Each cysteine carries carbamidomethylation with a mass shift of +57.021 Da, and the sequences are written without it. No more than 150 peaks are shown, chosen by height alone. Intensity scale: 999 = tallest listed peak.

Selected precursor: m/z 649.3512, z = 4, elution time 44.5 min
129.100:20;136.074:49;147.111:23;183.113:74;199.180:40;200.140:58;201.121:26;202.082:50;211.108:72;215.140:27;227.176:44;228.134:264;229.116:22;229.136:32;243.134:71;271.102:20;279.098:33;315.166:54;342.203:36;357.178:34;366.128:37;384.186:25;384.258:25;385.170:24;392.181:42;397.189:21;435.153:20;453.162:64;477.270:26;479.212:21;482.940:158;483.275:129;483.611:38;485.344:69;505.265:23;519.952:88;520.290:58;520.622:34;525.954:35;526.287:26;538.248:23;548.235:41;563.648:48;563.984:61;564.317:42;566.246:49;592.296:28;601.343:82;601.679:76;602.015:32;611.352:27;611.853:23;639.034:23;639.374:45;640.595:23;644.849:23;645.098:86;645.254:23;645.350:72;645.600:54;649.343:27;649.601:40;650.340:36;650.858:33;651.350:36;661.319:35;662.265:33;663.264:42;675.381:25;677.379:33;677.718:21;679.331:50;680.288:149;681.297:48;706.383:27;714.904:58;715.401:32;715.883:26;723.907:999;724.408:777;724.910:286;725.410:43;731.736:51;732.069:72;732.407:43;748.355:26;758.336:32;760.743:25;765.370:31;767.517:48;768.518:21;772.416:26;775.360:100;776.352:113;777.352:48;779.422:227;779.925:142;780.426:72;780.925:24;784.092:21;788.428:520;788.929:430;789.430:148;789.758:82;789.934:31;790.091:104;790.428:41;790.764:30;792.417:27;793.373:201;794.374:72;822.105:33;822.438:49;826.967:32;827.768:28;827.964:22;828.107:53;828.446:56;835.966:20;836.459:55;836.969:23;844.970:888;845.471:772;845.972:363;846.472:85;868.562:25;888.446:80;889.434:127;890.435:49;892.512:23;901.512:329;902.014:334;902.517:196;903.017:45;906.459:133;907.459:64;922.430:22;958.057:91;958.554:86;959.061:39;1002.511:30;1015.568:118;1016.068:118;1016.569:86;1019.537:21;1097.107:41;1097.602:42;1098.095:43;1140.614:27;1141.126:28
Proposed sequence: LNSSYDLLIEPQSHETPGKPLKK - secure
Mods: none
Elemental formula: C116H188N30O37
Monoisotopic mass: 2593.3752 Da
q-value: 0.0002
Protein: Pre-mRNA-splicing factor ATP-dependent RNA helicase-like protein cdc28 (cdc28, Q10752)
Observed mass: 2593.376 Da
Labelled peaks: {"136.074": "Y immonium", "147.111": "y1", "199.180": "internal LL-CO", "200.140": "a2", "201.121": "internal DL-CO", "202.082": "internal NS", "211.108": "b2-NH3", "215.140": "internal IE-CO", "227.176": "internal LL", "228.134": "b2", "229.116": "internal DL", "229.136": "b2 iso1", "243.134": "internal IE", "279.098": "internal YD", "315.166": "b3", "342.203": "internal DLL", "366.128": "internal SYD", "384.186": "b4-H2O", "384.258": "y7++", "385.170": "b4-NH3", "392.181": "internal YDL", "453.162": "internal SSYD", "479.212": "internal SYDL", "482.940": "y13+++", "483.275": "y13+++ iso1", "483.611": "y13+++ iso2", "485.344": "y4", "505.265": "internal YDLL", "525.954": "y14+++", "526.287": "y14+++ iso1", "548.235": "b5-NH3", "563.648": "y15+++", "563.984": "y15+++ iso1", "564.317": "y15+++ iso2", "601.343": "y16+++", "601.679": "y16+++ iso1", "602.015": "y16+++ iso2", "611.352": "y11++", "611.853": "y11++ iso1", "639.034": "y17+++", "639.374": "y17+++ iso1", "644.849": "precursor-H2O++++", "645.098": "precursor-NH3++++", "645.350": "precursor-NH3++++ iso1", "645.600": "precursor-NH3++++ iso2", "663.264": "b6-NH3", "675.381": "y12++", "677.379": "y18+++", "677.718": "y18+++ iso1", "680.288": "b6", "681.297": "b6 iso1", "714.904": "y13-H2O++", "715.401": "y13-H2O++ iso1", "723.907": "y13++", "724.408": "y13++ iso1", "724.910": "y13++ iso2", "725.410": "y13++ iso3", "731.736": "y19+++", "732.069": "y19+++ iso1", "732.407": "y19+++ iso2", "760.743": "y20+++", "767.517": "y7", "768.518": "y7 iso1", "775.360": "b7-H2O", "776.352": "b7-NH3", "777.352": "b7-NH3 iso1", "779.422": "y14-H2O++", "779.925": "y14-H2O++ iso1", "780.426": "y14-H2O++ iso2", "780.925": "y14-H2O++ iso3", "788.428": "y14++", "788.929": "y14++ iso1", "789.430": "y14++ iso2", "789.934": "y14++ iso3", "793.373": "b7", "794.374": "b7 iso1", "827.768": "y22+++", "828.107": "y22+++ iso1", "828.446": "y22+++ iso2", "835.966": "y15-H2O++", "836.459": "y15-NH3++", "836.969": "y15-NH3++ iso1", "844.970": "y15++", "845.471": "y15++ iso1", "845.972": "y15++ iso2", "846.472": "y15++ iso3", "868.562": "y8", "888.446": "b8-H2O", "889.434": "b8-NH3", "890.435": "b8-NH3 iso1", "892.512": "y16-H2O++", "901.512": "y16++", "902.014": "y16++ iso1", "902.517": "y16++ iso2", "903.017": "y16++ iso3", "906.459": "b8", "907.459": "b8 iso1", "958.057": "y17++", "958.554": "y17++ iso1", "959.061": "y17++ iso2", "1002.511": "b9-NH3", "1015.568": "y18++", "1016.068": "y18++ iso1", "1016.569": "y18++ iso2", "1019.537": "b9", "1097.107": "y19++", "1097.602": "y19++ iso1", "1098.095": "y19++ iso2", "1140.614": "y20++"}

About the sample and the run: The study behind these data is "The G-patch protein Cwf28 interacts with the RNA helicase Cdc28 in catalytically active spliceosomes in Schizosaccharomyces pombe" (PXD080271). The sample comes from Schizosaccharomyces pombe. Conditions of this sample: strain: h- cwf28-TAP::KanMX4; genotype: Cwf28 C-terminally TAP-tagged; material: tandem affinity purification eluate from cells; treatment: bait: Cwf28-TAP; medium: YE + 5S, 32 °C; extract: tandem affinity purification, tryptic digest. Cleaved with trypsin. The mass spectrometer used was LTQ Orbitrap Elite, with HCD as the fragmentation method.